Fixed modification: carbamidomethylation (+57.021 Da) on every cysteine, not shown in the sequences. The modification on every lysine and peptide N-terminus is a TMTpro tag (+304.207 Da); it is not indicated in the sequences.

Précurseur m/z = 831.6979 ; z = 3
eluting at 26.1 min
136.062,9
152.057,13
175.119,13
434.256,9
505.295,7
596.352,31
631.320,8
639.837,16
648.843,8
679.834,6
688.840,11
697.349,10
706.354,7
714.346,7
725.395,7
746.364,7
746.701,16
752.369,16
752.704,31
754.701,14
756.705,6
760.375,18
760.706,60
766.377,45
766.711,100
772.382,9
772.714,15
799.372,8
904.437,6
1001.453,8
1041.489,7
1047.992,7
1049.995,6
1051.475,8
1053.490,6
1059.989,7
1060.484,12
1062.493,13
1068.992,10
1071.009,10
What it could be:
#1 EAAS[Phospho]SGDDS[Phospho]GRDREPPVQR	55%
#2 EAASS[Phospho]GDDS[Phospho]GRDREPPVQR	35%
Source protein: HIRA-interacting protein 3 (HIRIP3, Q9BW71)
Residues: 297-315
Protein's organism: Homo sapiens
Neutral mass: 2492.072 Da
Annotated peaks (first sequence): 596.352 (y5), 639.837 (y11-H3PO4++), 175.119 (y1), 697.349 (y12-H3PO4++), 434.256 (b1), 725.395 (y6), 505.295 (b2), 904.437 (b7-H3PO4)

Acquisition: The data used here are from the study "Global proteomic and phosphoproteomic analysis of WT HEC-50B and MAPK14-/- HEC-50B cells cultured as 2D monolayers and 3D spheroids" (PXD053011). Organism: Homo sapiens. Recorded for this sample: strain: HEC-50B; material: cells; time: 12 days culture; extract: phosphopeptides (Fe-NTA enrichment); mixed conditions: wild type and MAPK14 knockout, 2D monolayer and 3D spheroid; fraction: 1. The digest was prepared with trypsin. Instrument: Orbitrap Exploris 480; fragmentation: HCD.